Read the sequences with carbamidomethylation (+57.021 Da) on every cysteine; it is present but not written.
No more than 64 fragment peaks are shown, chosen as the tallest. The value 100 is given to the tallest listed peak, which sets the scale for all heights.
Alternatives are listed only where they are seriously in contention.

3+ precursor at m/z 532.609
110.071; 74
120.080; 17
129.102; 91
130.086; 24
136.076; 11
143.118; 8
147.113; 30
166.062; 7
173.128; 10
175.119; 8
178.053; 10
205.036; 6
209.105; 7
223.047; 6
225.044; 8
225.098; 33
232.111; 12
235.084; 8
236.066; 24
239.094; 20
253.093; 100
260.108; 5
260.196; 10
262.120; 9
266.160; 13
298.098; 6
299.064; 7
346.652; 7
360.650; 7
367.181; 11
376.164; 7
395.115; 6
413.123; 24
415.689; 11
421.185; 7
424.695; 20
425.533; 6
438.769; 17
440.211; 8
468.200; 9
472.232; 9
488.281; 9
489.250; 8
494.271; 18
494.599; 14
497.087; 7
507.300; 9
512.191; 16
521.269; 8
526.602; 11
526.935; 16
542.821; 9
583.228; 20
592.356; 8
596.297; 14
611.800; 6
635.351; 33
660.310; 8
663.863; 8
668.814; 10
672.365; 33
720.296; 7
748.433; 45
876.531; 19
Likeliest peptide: DHCVAHKLFNNLK
Reliability: 0.99
Molecular formula: C70H110N22O19S
Share of listed intensity explained: 76%
Bond coverage: 11 of 12
Order not shown by the fragments: D1-H2
Fragment assignments: 110.071: immonium H, 120.080: immonium F, 129.102: y1-H2O+, 130.086: y1-NH3+, 147.113: y1+, 209.105: AH internal, 225.098: a2+, 232.111: CV-CO internal, 235.084: b2-H2O+, 253.093: b2+, 260.108: CV internal, 260.196: y2+, 262.120: FN internal, 266.160: HK internal, 298.098: HC internal, 360.650: b6++, 376.164: FNN internal, 395.115: b3-H2O+, 413.123: b3+, 415.689: b7-H2O++, 424.695: b7++, 438.769: y7++, 468.200: HCVA internal, 472.232: b8-H2O++, 488.281: y4+, 507.300: y8++, 512.191: b4+, 526.602: prec-H2O+++, 526.935: prec-NH3+++, 542.821: y9++, 583.228: b5+, 592.356: y10++, 611.800: b10++, 635.351: y5+, 668.814: b11++, 672.365: y11++, 720.296: b6+, 748.433: y6+, 876.531: y7+

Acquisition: The study covers Homo sapiens and Mus musculus. Cleaved with trypsin. Source instrument: Q Exactive.